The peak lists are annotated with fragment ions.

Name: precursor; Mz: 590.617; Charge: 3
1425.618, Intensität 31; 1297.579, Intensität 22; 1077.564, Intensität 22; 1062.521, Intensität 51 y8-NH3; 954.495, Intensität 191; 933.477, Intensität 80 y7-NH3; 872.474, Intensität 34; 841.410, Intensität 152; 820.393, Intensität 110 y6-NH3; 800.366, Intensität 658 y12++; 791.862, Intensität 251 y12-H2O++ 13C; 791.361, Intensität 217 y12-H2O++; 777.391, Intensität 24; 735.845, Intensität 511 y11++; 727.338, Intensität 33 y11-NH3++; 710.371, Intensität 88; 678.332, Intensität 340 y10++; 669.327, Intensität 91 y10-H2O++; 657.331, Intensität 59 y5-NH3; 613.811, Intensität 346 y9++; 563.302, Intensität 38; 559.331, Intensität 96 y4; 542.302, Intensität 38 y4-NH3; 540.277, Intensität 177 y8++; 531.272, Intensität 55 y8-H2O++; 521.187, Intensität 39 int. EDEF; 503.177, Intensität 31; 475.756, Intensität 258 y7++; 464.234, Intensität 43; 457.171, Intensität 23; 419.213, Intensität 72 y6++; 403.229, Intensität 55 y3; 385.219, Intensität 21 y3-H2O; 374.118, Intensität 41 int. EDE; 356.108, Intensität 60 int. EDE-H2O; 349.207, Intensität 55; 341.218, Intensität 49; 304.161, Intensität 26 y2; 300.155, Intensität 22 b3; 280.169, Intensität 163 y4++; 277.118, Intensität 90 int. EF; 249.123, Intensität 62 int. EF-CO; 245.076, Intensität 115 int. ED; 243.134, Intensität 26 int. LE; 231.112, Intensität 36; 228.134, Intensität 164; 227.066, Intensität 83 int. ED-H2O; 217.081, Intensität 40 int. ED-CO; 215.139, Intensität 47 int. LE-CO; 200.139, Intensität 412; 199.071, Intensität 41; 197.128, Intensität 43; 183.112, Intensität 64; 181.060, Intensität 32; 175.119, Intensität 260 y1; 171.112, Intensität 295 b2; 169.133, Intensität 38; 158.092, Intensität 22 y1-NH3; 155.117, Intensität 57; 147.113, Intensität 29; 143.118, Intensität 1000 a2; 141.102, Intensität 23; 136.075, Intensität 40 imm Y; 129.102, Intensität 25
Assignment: GLEDEFELYDRVER
Posterior probability: 99%
Could also be: none found
Modifications: none | Backbone bonds with an ion: 11 of 13 | Protein: Citrate synthase (Cthe_3027, A3DJU4) | Protein positions: 358-371 | Taxon: Acetivibrio thermocellus | Residues whose order the peaks leave open: G1-L2, Y9-D10

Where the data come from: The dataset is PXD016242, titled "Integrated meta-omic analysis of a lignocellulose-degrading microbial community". A cellulose-degrading, methane-producing microbial consortium (SEM1b) enriched from a biogas reactor was grown on spruce cellulose and sampled over its life cycle at eight time points in triplicate flasks. Metaproteomics, with metatranscriptomics and metabolomics, was used to estimate absolute protein and RNA levels and protein-to-RNA ratios per population over time. Sample details: organism: SEM1b microbial consortium (Ruminiclostridium thermocellum, Coprothermobacter proteolyticus, Methanothermobacter thermautotrophicus and others); material: cells from culture; medium: spruce cellulose medium; time: 18 h. The proteins underwent trypsin digestion. The fragmentation method was HCD, and the measurements were made on Q Exactive.